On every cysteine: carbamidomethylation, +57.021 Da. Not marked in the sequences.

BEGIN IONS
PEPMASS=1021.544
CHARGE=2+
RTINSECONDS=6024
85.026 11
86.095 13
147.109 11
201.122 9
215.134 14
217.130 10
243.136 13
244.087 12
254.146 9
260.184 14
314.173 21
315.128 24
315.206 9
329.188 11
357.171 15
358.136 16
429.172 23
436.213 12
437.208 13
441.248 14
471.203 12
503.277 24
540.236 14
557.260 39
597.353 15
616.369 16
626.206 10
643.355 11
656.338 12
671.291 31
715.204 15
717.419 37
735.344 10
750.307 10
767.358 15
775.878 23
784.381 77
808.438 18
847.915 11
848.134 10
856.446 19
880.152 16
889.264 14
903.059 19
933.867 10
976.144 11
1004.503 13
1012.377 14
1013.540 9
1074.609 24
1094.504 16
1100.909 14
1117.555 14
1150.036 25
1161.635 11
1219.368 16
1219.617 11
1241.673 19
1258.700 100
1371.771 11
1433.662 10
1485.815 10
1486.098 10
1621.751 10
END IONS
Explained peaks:
m/z 86.10: immonium L/I
m/z 243.14: b2
m/z 314.17: b3
m/z 315.13: ANE internal
m/z 358.14: NEN internal
m/z 429.17: ANEN internal
m/z 503.28: y4
m/z 540.24: b5-NH3
m/z 557.26: b5
m/z 616.37: y5
m/z 671.29: b6
m/z 717.42: y6
m/z 767.36: b7-NH3
m/z 784.38: b7
m/z 856.45: y15-NH3 2+
m/z 1074.61: y9
m/z 1161.64: y10
m/z 1241.67: y11-NH3
m/z 1258.70: y11
m/z 1371.77: y12
m/z 1485.82: y13
Proposed peptide: [Formyl]-TLANENLPSPFLTLDQLK
Conf.: 0.75
Alternative assignments: T[Formyl]LANENLPSPFLTLDQLK 0.10
From protein: Peroxidase (L484_018475, W9SE23)
Position in protein: 153-170

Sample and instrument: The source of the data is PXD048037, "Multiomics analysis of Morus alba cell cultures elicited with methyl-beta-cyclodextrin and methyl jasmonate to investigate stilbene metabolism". Origin (species): Morus alba. Recorded for this sample: material: suspension culture cells; extract: total protein, phenol extraction, tryptic digest; treatment: control (unelicited); time: 24 h. Digestion protease: trypsin. The mass spectrometer used was 6550 iFunnel Q-TOF LC/MS, with CID as the fragmentation method.